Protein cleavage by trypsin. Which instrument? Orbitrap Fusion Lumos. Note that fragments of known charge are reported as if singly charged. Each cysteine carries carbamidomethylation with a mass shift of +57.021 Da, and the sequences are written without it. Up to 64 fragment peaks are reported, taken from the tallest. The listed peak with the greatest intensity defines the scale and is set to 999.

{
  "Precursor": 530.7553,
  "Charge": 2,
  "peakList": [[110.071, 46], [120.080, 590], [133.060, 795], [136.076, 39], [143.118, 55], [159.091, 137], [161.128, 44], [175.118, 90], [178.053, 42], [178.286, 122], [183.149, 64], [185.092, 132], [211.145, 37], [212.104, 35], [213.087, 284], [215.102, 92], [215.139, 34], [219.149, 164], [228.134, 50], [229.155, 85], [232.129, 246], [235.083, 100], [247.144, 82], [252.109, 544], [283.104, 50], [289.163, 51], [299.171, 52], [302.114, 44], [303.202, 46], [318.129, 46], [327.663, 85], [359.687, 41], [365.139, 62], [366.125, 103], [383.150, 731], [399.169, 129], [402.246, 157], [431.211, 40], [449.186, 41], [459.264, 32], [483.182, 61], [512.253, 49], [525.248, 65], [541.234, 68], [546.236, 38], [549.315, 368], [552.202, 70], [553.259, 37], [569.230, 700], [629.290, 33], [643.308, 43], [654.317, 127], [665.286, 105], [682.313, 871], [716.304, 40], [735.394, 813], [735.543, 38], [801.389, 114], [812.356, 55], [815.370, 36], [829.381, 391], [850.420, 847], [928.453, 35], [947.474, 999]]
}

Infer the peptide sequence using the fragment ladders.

Neutral mass 1059.496 Da (precursor m/z 530.7553, 2+).

b ladder (N-terminus first), start = proton (1.007):
b2 252.109: +251.102 = a gap, perhaps H + N
b3 383.150: +131.041 = M
b4 569.230: +186.080 = W
b5 682.313: +113.083 = L/I
b6 829.381: +147.068 = F
b7 928.453: +99.072 = V
Final b -> MH+ less water: 114.04 = N

The steps fix <251.102>MWLFVN, where a mass stands for residues that they leave open. Read L as L or I.

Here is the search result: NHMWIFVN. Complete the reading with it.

- NH: calculated 251.102, observed 251.102
Its calculated mass is 1059.496 Da, and the precursor gives 1059.496.

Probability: 99%
What each peak is: 110.071 imm. H, 120.080 imm. F, 133.060 y1, 159.091 imm. W, 215.102 y2-NH3, 219.149 int(FV-CO), 232.129 y2, 235.083 b2-NH3, 247.144 int(FV), 252.109 b2, 318.129 int(MW), 365.139 b3-H2O, 366.125 b3-NH3, 383.150 b3, 431.211 int(MWI), 541.234 a4, 552.202 b4-NH3, 569.230 b4, 654.317 a5, 665.286 b5-NH3, 682.313 b5, 801.389 a6, 812.356 b6-NH3, 829.381 b6, 928.453 b7